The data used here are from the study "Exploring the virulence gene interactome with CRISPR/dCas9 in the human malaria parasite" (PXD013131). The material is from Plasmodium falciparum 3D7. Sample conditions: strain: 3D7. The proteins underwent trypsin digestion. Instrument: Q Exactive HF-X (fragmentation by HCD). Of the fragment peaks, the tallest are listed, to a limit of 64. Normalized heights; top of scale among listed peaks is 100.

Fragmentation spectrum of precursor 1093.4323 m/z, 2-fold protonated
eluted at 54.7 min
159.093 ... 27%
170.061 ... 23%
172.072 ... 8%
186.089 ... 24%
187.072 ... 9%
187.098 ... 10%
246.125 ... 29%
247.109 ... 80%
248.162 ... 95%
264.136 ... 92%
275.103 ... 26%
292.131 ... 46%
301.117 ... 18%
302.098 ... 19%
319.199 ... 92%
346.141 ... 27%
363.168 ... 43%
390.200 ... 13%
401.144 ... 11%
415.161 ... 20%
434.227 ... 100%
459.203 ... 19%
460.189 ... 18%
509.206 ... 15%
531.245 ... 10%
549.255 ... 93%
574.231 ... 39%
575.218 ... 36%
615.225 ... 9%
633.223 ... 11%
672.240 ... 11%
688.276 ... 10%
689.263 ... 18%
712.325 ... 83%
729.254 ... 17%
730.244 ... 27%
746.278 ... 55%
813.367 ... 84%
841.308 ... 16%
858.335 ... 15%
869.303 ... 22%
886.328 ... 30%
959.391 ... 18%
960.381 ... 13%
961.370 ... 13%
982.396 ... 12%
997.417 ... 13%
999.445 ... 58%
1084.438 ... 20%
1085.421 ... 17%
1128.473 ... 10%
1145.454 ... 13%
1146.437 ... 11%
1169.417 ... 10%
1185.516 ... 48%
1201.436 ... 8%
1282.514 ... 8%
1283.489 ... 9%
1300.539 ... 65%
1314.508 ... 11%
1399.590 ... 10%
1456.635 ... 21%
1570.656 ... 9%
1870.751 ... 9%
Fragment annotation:
- 248.162: y2
- 319.199: y3
- 434.227: y4
- 549.255: y5
- 712.325: y6
- 813.367: y7
- 999.445: y8
- 1128.473: y9
- 1185.516: y10
- 1300.539: y11
- 1399.590: y12
- 1456.635: y13
- 1570.656: y14
- 292.131: b2
- 363.168: b3
- 730.244: b6
- 886.328: b8
- 531.245: y5-H2O
- 1282.514: y11-H2O
- 275.103: b2-NH3
- 346.141: b3-NH3
- 459.203: b4-H2O
- 460.189: b4-NH3
- 869.303: b8-NH3
- 1169.417: b11-H2O
- 264.136: a2
- 858.335: a8
- 1084.438: precursor-H2O²⁺
- 172.072: internal NG
- 186.089: internal AN
- 187.072: internal GE
- 302.098: internal DGE
- 159.093: imm(W)
Proposed peptides: {"QYANDNGVDGEWTYDDATK with an aluminium ion in place of three protons (+23.958 Da) (unlocalised)": 0.90}
Observed mass: 2184.850 Da